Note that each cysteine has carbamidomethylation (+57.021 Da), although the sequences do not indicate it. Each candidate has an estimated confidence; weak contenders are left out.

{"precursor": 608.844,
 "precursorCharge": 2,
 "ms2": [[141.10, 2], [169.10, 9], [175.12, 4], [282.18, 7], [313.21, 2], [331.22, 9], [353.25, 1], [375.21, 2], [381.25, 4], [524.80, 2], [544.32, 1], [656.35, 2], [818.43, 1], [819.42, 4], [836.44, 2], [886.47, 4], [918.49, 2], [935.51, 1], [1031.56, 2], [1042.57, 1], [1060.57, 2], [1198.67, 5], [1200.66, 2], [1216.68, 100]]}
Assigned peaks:
mz,ion
141.10,a2
169.10,b2
175.12,y1
282.18,b3
313.21,y2-H2O
331.22,y2
353.25,a4
381.25,b4
524.80,y9++
544.32,b5
656.35,y6-NH3
818.43,y7-H2O
819.42,y7-NH3
836.44,y7
886.47,b9
918.49,y8-NH3
935.51,y8
1031.56,y9-NH3
1042.57,b10
1216.68,precursor
Proposed peptides:
1. PAIVYGIGDRR (99%)
Modifications: none | Intensity explained: 94% | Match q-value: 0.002 | Species: Trichoplusia ni | Measured neutral mass: 1215.673 Da | Order not fixed by the main ion series: P1-A2, G6-D9

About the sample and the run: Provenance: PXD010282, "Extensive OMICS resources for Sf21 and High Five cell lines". The study covers Spodoptera frugiperda and Trichoplusia ni. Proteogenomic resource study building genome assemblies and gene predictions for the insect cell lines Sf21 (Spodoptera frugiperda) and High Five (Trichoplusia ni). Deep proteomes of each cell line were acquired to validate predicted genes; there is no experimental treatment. Experimental condition: strain: High Five; material: cells; extract: tryptic peptides, high pH reversed-phase prefractionated; method: MaxQuant Andromeda peak list, HCD FTMS. The digesting enzyme was trypsin. Fragment m/z values are singly charged equivalents where a charge could be assigned, and as recorded otherwise.